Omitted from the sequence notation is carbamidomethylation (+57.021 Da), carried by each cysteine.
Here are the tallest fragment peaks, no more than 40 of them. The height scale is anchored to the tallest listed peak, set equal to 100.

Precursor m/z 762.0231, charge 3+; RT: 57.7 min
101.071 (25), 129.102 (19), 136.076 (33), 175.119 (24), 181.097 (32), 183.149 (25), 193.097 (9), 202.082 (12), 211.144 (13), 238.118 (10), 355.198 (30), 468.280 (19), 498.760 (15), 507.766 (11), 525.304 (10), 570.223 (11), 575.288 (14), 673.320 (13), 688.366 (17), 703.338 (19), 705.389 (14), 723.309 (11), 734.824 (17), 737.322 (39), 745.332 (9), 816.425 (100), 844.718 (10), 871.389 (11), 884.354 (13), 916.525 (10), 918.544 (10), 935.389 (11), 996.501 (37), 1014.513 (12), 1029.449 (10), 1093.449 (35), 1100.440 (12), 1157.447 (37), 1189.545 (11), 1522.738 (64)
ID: IPSAVGYQPTLGTDM(+15.99)GTM(+15.99)QER (fairly high)
Formula: C95H154N26O35S2 | Monoisotopic mass: 2283.0511 Da | Error: -1.6 ppm | Share of listed intensity explained: 59% | Bond coverage: 11 of 20 | Source protein: ATP synthase subunit beta (ATPsynbetaL, Q8T4C4) | Location: 369-389 | Precursor neutral mass: 2283.047 Da
Fragment assignments:
* 816.425 = b8
* 737.322 = y6
* 1157.447 = y10
* 996.501 = b10-H2O
* 136.076 = Imm-Y
* 355.198 = int PSAV
* 101.071 = Imm-Q
* 183.149 = a2
* 175.119 = y1
* 468.280 = b5
* 688.366 = b7
* 734.824 = y13(2+)
* 211.144 = b2
* 884.354 = y7
* 1014.513 = b10
* 1100.440 = y9
* 570.223 = y10-H2O(2+)
* 871.389 = y15-H2O(2+)
* 935.389 = y8-CH4SO
* 525.304 = b6

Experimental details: The sample was prepared from Drosophila melanogaster. Experimental condition: strain: w1118; material: sperm from seminal vesicles; time: 7 days old; medium: cornmeal medium. The digestion used trypsin. Instrument of acquisition: Q Exactive.